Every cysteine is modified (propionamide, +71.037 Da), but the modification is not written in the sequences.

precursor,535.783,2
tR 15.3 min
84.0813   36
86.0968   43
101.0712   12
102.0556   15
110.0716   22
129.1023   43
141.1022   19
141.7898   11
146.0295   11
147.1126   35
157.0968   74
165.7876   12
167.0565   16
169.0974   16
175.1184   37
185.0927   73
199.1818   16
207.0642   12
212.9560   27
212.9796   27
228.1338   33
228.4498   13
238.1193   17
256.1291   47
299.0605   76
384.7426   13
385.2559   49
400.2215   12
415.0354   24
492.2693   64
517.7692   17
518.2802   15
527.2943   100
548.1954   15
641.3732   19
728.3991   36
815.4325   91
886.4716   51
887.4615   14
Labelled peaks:
815.4325 y7
157.0968 a2
185.0927 b2
492.2693 y9(2+)
886.4716 y8
385.2559 y3
256.1291 b3
86.0968 immonium L/I
175.1184 y1
728.3991 y6
228.1338 a3
641.3732 y5
141.1022 internal PA-CO
238.1193 b3-H2O
169.0974 internal PA
101.0712 immonium Q
Candidates:
1. SPASSQQPLR (firm)
Modifications: none | Chemical formula: C44H75N15O16 | Bonds covered: 7 of 9 | From protein: GRIP and coiled-coil domain containing 2 (GCC2, E1BB16) | Protein's organism: Bos taurus | Observed mass: 1069.551 Da | Residues the ladder does not order: P8-L9

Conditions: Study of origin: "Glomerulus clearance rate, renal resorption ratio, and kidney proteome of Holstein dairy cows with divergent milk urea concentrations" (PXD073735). The sample under study is from Bos taurus. The digest was prepared with trypsin. Mass spectrometer used: Q Exactive HF.